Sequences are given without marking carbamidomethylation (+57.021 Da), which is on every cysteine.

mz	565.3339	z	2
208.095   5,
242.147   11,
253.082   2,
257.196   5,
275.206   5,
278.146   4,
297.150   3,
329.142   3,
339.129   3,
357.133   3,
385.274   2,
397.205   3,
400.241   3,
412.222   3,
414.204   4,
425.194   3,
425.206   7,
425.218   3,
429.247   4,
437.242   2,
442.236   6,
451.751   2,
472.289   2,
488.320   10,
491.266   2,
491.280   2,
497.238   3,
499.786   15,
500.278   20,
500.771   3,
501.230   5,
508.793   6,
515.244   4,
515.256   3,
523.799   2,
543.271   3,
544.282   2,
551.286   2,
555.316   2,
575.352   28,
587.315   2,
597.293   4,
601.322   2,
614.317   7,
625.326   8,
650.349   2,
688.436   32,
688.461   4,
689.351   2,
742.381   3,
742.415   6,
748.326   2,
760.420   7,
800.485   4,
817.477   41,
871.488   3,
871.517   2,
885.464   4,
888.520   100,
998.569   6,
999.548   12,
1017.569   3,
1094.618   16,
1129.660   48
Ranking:
* LQAEISNVKK (0.99)
Chemical formula: C49H88N14O16
Monoisotopic mass: 1128.6503 Da
Mass error: +2.6 ppm
Matched intensity: 71%
Backbone bonds with an ion: 7 of 9
Order not fixed by the main ion series: N7-V8
Annotated peaks:
- 275.206: y2
- 488.320: y4
- 575.352: y5
- 688.436: y6
- 817.477: y7
- 888.520: y8
- 508.793: y9++
- 242.147: b2
- 442.236: b4
- 555.316: b5
- 257.196: y2-H2O
- 400.241: y7-H2O++
- 871.488: y8-NH3
- 998.569: y9-H2O
- 999.548: y9-NH3
- 499.786: y9-H2O++
- 500.278: y9-NH3++
- 425.206: b4-NH3
- 625.326: b6-NH3
- 1129.660: precursor
- 429.247: SNVK internal

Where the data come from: Sample from Caulobacter vibrioides NA1000. Experimental condition: strain: NA1000; material: whole cells. Digestion of the proteins employed trypsin. The peptides were measured on timsTOF Pro.